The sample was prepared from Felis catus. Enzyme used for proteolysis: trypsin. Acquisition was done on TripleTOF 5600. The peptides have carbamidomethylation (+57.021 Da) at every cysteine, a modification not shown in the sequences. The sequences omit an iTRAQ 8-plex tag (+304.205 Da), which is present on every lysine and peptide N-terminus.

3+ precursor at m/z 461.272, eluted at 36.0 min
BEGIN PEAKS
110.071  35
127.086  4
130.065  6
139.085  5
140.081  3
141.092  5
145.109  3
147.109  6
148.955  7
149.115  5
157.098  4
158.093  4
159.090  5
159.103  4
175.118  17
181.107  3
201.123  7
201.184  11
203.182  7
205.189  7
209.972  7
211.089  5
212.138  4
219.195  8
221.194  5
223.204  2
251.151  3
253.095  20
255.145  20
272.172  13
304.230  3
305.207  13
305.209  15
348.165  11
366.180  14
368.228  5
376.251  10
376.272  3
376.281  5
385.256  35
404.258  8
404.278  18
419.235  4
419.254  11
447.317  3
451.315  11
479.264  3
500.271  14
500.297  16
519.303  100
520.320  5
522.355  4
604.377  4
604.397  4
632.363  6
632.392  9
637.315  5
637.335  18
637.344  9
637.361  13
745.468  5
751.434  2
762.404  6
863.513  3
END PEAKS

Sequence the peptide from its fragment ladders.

The precursor m/z of 461.272 at charge 3+ translates to a neutral mass of 1380.794 Da.

The y ladder begins at 19.018 (water plus a proton) and is read from the C-terminus:
y1 175.118: +156.100 = R
y2 272.172: +97.054 = P
y3 385.256: +113.084 = L/I
y5 637.344: +252.088 = a gap that may be D + H (this step gives no order)
y7 863.513: +226.169 = perhaps L/I + L/I
Spacing between the final y ion and MH+: 518.29 = a gap that may be D + V, after taking off the terminal +304.21 (this step gives no order)

The b-ion series, read from the N-terminus, with a start of 1.007 (one proton):
b1 404.278: +403.271 = V with the terminal +304.21
b2 519.303: +115.025 = D
b3 632.392: +113.089 = L/I
b4 745.468: +113.076 = L/I

What the steps support is VDLL[252.088 Da]LPR; they leave the rest open. Mass does not tell L from I, so L stands for either.

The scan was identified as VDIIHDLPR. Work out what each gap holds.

252.088: HD, 252.086 by calculation
Calculated mass 1380.803 Da; observed 1380.794 Da.

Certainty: 0.99
Ions assigned:
ion	m/z
b2	519.303
y3	385.256
immonium H	110.071
y2-NH3	255.145
HD internal	253.095
b1	404.278
y1	175.118
IHD internal	366.180
y2	272.172
b3	632.392
y5	637.344
y3-NH3	368.228
a1	376.281
b4	745.468
y1-NH3	158.093
a3	604.397
IH internal	251.151
DIIH internal	479.264
y7	863.513